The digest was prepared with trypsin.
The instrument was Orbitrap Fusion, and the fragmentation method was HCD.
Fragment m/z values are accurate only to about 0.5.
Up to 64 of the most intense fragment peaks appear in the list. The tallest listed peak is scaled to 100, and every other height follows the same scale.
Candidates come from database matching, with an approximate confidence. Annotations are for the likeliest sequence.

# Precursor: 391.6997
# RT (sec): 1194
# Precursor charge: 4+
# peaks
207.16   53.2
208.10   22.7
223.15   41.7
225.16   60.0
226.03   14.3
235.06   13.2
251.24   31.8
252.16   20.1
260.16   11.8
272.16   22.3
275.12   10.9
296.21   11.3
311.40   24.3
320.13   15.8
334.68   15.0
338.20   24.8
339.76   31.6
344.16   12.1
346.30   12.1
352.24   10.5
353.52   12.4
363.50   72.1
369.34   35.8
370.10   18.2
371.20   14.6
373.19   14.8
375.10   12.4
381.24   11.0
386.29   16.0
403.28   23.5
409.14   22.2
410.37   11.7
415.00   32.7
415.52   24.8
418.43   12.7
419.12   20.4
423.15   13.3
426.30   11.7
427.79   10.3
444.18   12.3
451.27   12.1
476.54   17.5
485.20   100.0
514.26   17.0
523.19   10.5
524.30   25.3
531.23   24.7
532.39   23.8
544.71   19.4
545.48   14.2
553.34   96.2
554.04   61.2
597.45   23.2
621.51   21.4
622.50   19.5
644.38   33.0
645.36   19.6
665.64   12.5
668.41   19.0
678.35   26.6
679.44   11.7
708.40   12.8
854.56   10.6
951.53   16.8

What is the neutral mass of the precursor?
Using (m/z − 1.00728) × 4, the mass is 1562.770 Da.

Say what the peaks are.
485.20 y8^2; 553.34 y9^2; 363.50 y6^2; 207.16 a2; 369.34 y9^3; 415.00 y10^3; 524.30 y4-17; 272.16 y2; 235.06 b2; 665.64 y11^2; 854.56 y7; 427.79 y7^2

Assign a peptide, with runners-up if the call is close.
1) AYSHHNESPLRPR (firm)

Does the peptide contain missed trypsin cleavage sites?
Missed sites: 0.

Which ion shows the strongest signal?
The peak at m/z 485.20 belongs to y8^2, i.e. the last 8 residues (NESPLRPR), charge 2+.